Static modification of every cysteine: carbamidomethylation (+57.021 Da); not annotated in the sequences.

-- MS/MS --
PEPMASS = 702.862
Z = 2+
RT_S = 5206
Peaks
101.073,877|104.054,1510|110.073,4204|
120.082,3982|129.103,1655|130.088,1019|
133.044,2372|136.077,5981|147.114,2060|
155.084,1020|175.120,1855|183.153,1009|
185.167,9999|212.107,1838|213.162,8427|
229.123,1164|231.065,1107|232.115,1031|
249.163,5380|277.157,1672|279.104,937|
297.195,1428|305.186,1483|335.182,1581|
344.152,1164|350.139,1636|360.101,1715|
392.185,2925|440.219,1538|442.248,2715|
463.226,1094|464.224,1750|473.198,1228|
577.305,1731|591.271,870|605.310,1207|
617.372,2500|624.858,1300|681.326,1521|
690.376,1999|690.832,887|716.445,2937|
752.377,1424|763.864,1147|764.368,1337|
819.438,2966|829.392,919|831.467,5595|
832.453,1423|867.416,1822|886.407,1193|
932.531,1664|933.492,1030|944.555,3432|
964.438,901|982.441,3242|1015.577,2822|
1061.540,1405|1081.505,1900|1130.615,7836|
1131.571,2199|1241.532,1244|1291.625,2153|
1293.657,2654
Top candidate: NATGEEIIQQSSK
Confidence: possible, 50%
Neutral mass: 1403.709 Da
Labelled peaks:
y1-18: 129.103
y1-17: 130.088
y1: 147.114
b4: 344.152
b5: 473.198
y5: 577.305
y6: 690.376
y9: 1061.540

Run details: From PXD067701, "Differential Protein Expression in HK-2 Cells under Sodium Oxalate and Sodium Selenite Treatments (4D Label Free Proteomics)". Organism: Homo sapiens. The digestion used trypsin. Data were collected with HCD fragmentation on Q Exactive.